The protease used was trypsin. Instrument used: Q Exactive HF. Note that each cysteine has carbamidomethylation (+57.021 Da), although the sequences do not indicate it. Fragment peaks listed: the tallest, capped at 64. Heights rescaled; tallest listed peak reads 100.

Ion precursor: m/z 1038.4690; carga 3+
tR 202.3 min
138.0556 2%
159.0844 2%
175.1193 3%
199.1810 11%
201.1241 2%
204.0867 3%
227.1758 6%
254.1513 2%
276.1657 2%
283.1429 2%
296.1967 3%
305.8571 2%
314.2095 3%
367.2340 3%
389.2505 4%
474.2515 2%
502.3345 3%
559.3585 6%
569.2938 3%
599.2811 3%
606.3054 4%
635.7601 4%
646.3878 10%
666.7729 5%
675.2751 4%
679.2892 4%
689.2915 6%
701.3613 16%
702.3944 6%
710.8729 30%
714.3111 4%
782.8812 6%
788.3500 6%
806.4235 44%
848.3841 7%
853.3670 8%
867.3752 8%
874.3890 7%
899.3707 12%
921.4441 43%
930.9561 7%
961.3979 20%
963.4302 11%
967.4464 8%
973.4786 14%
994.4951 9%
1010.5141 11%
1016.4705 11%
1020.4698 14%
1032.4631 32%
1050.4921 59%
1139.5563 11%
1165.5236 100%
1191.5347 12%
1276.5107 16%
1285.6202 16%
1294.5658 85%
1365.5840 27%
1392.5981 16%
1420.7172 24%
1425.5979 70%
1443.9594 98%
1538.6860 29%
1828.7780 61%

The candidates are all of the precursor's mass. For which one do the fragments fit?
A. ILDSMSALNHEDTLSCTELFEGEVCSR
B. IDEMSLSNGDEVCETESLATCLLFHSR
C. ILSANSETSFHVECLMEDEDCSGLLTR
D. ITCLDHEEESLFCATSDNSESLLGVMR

ILSANSETSFHVECLMEDEDCSGLLTR, option C. b and y ions with a match: 2 for A, 1 for B, 17 for C and 2 for D.

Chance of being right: 0.99
Peak identities: 175.1193 y1; 276.1657 y2; 389.2505 y3; 502.3345 y4; 559.3585 y5; 646.3878 y6; 806.4235 y7; 921.4441 y8; 1165.5236 y10; 1294.5658 y11; 1425.5979 y12; 1538.6860 y13; 227.1758 b2; 314.2095 b3; 1050.4921 b10; 788.3500 b14^2; 1032.4631 b18^2; 296.1967 b3-18; 367.2340 b4-18; 569.2938 b6-17; 199.1810 a2; 201.1241 internal-LS